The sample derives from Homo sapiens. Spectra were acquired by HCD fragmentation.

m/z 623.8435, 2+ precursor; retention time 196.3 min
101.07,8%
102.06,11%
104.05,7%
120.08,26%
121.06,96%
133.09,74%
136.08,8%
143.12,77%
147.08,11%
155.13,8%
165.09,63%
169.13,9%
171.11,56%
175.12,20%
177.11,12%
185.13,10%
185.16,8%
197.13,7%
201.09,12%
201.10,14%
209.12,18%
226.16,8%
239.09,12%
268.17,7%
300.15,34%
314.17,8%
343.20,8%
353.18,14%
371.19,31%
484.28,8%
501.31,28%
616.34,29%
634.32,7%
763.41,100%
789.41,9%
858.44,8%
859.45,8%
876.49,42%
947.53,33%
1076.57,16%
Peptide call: GLEAIFDQVVR
Assignment confidence: 99%
Formula: C56H91N15O17 | Theoretical neutral mass: 1245.6717 Da | Mass error: +0.6 ppm | Explained intensity: 59% | Bonds covered: 7 of 10 | Protein: Arylamine N-acetyltransferase 1 (NAT1, P18440) | Location: 51-61 | Organism: Homo sapiens | Observed mass: 1245.672 Da | Order taken from the database: G1-L2, Q8-V10
Fragment annotation: Imm-Q 101.07 | Imm-E 102.06 | Imm-F 120.08 | a2 143.12 | b2 171.11 | y1 175.12 | int. AI 185.13 | int. EA 201.09 | b3 300.15 | int. LEA 314.17 | a4 343.20 | b4-18 353.18 | b4 371.19 | b5 484.28 | y4 501.31 | y5 616.34 | y6 763.41 | y7 876.49 | y8 947.53 | y9 1076.57